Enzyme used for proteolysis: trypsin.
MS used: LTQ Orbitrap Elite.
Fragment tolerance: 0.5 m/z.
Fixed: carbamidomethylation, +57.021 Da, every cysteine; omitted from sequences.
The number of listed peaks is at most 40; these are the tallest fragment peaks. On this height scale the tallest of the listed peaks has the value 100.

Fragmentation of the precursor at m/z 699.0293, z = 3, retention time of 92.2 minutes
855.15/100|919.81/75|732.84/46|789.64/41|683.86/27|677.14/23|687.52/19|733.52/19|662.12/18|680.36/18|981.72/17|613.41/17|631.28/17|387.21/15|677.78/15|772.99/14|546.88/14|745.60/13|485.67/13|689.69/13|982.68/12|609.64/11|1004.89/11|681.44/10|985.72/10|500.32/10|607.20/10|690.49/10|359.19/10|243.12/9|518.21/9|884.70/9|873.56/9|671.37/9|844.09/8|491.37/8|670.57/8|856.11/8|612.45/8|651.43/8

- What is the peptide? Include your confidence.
  SGLEMLAAVLEPLYHIHAM
ID confidence: high

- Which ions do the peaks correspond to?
    359.19 a4+
  387.21 b4+
  491.37 y8++
  500.32 b5-H2O+
  518.21 b5+
  612.45 y10++
  613.41 b6-H2O+ or y16+++
  631.28 b6+
  651.43 y17+++
  662.12 y11++
  732.84 y13++
  789.64 y14++
  855.15 y15++
  884.70 y7+
  919.81 y16++
  981.72 y8+
  982.68 y8+ 13C
  985.72 b10+
  1004.89 y18++

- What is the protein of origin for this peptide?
  GTP-binding protein, putative (Tb07.29D18.100, Q57TZ4), residues 256 to 274.

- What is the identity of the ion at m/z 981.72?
  The peak at m/z 981.72 is y8+: the last 8 residues (PLYHIHAM), charge 1+.

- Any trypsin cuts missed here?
  No missed cleavages.